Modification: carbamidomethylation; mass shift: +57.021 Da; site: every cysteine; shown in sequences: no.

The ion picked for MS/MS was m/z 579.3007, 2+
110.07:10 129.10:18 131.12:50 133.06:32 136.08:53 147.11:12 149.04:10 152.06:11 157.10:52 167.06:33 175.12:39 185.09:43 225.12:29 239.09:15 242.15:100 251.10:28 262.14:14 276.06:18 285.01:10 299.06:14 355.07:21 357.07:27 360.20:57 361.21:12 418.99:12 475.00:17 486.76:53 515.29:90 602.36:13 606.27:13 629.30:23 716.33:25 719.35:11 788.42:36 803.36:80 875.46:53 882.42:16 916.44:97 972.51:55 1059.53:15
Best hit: LQLSSGPDGQR, probability 99%
PTMs: none | Elemental formula: C47H80N16O18 | Precursor error: +2.8 ppm | Backbone bonds with an ion: 6 of 10 | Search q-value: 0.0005
Annotation: 175.12 is y1, 225.12 is b2-NH3, 242.15 is b2, 360.20 is y3, 629.30 is y6, 716.33 is y7, 803.36 is y8, 916.44 is y9

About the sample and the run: Proteolytic enzyme: trypsin. Which instrument and fragmentation? Q Exactive and HCD.